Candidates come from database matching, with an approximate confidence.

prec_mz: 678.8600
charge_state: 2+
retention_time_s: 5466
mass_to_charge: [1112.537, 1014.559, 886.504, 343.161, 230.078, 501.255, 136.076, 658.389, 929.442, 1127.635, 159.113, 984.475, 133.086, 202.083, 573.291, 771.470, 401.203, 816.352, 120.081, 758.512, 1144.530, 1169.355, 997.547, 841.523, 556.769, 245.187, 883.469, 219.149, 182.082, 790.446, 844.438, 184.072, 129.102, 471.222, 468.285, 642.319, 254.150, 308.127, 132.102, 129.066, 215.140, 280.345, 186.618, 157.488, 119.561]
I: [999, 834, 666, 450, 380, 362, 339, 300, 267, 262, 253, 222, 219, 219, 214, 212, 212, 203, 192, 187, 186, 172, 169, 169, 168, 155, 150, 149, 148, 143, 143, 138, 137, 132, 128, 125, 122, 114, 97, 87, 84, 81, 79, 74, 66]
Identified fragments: y1 (132.102), a2 (202.083), b2 (230.078), y2 (245.187), b3 (343.161), b4 (471.222), b9^2 (556.769), y5 (658.389), y6 (771.470), y7 (886.504), b8 (984.475), y8-NH3 (997.547), y8 (1014.559), b9 (1112.537), y9 (1127.635)
Possible identities:
* NDLQDLREQIL	confident, 99%
Formula: C57H97N17O21
Error: +0.7 ppm
Intensity explained: 52%
Bonds covered: 8 of 10
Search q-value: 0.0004
Measured neutral mass: 1355.705 Da

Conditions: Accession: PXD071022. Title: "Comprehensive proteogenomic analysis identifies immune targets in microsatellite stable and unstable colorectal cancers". The sample under study is from Homo sapiens. Sample details: material: primary tumor tissue (colon); clinical group: colorectal adenocarcinoma; extract: HLA class I peptides (W6/32 immunoprecipitation). Note that the peptides were measured with no protease digestion. Data acquired on Orbitrap Ascend.